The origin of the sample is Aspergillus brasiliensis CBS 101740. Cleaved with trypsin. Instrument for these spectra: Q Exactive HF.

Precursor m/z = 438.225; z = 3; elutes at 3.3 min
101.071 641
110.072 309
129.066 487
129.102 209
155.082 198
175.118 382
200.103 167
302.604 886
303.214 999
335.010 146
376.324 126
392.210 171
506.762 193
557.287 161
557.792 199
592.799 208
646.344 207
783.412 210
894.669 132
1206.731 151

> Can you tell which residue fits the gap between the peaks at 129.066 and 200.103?
With a residue mass of 71.037, alanine (A) matches the gap of 71.037.

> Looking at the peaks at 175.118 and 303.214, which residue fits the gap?
Taking the difference yields 128.096, in agreement with lysine (K), residue mass 128.095.

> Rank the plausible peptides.
GAATTQHVEDKR
Confidence: 0.99
Alternative assignments: none found

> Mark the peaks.
101.071: a2, 110.072: imm H, 129.066: b2, 175.118: y1, 200.103: b3, 303.214: y2, 392.210: y6++, 506.762: y8++, 557.287: y9++, 557.792: y9++ iso1, 592.799: y10++, 646.344: y5, 783.412: y6

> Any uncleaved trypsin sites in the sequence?
It contains 1, located after K11.

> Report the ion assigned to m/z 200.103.
Peak m/z 200.103 -> b3: the first 3 residues (GAA), charge 1+.

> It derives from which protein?
Eisosome protein 1 (ASPBRDRAFT_45014, A0A1L9UGF9), residues 87 to 98.

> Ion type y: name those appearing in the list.
y1, y2, y5, y6, y8, y9 and y10.